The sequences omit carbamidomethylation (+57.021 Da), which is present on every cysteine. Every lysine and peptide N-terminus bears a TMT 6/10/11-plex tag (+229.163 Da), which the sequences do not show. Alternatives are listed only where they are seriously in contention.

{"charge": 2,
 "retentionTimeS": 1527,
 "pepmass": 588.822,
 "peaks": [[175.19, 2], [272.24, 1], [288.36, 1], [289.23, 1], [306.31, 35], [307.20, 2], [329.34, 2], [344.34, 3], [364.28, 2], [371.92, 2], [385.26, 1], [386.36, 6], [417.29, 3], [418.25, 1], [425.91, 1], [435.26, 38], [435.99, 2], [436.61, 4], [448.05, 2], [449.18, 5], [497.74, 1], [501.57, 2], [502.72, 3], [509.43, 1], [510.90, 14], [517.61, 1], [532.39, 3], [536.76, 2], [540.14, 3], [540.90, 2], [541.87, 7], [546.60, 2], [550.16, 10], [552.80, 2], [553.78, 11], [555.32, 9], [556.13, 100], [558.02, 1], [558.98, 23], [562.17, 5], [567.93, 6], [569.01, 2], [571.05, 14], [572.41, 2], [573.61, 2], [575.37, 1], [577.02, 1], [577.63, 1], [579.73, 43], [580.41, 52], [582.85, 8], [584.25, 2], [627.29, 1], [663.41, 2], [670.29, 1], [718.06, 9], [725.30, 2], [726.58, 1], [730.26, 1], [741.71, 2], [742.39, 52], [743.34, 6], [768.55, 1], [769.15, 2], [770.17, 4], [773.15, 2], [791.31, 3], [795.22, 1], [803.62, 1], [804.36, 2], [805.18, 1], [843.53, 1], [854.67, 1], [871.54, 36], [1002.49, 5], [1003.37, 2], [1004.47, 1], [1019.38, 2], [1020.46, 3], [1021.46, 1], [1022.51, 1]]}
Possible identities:
1) RQLDEMR	0.98
Molecular formula: C45[13C]4H86N15[15N]O15S
Theoretical neutral mass: 1175.6284 Da
Share of listed intensity explained: 41%
Backbone bonds with an ion: 5 of 6
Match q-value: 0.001
From protein: Phosphatidylinositol transfer protein alpha isoform (Pitpna, P53810)
Species: Mus musculus
Order not fixed by the main ion series: Q2-L3
Fragment matches:
175.19	y1
306.31	y2
435.26	y3
550.16	y4
791.31	y6
386.36	b1
742.39	b4
871.54	b5
1002.49	b6
417.29	y3-H2O
532.39	y4-H2O
579.73	p-H2O^2+
743.34	b4 iso1
1003.37	b6 iso1

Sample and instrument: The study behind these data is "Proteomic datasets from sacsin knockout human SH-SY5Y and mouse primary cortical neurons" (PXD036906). Source species: Mus musculus. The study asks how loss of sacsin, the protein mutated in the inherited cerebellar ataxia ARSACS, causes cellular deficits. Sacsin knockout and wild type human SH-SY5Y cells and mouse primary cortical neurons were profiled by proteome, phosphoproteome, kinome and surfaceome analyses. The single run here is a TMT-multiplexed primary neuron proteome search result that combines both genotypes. The digesting enzyme was trypsin. The method of fragmentation was CID. Fragment m/z values are accurate only to about 0.5.